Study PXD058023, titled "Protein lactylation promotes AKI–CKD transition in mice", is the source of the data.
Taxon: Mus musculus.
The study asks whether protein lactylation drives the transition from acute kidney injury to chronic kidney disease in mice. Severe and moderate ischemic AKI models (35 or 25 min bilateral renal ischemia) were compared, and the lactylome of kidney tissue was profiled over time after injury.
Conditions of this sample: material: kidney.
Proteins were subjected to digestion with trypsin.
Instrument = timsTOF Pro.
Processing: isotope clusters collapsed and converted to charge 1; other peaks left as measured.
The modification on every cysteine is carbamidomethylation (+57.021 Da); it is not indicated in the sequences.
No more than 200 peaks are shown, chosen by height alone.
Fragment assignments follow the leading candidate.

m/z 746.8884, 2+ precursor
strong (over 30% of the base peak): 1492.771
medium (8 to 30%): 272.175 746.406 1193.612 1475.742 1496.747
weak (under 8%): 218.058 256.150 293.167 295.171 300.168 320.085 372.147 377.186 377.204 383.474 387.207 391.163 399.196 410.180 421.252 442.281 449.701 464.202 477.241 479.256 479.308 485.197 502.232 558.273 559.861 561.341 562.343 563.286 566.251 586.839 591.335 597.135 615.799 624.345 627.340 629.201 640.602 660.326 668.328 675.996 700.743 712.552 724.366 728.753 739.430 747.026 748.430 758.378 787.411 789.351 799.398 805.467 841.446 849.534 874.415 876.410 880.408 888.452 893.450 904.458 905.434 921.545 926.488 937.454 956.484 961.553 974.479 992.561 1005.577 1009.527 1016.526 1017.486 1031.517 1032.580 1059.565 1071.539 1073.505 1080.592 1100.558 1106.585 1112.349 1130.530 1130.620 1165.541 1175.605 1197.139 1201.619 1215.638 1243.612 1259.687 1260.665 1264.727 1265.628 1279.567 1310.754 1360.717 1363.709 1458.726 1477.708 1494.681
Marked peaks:
377.204 → y3
591.335 → y5
805.467 → y6
1106.585 → y8
1193.612 → y9
300.168 → b2
387.207 → b3
502.232 → b4
1175.605 → y9-H2O
272.175 → a2
1492.771 → p
Sequence: WISDWK(hib)LTTEK (confidence 0.90)
Monoisotopic mass: 1491.7609 Da
Explained intensity: 51%
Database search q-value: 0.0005
Source protein: Eukaryotic translation initiation factor 3 subunit M (Eif3m, Q99JX4)
Protein positions: 150-160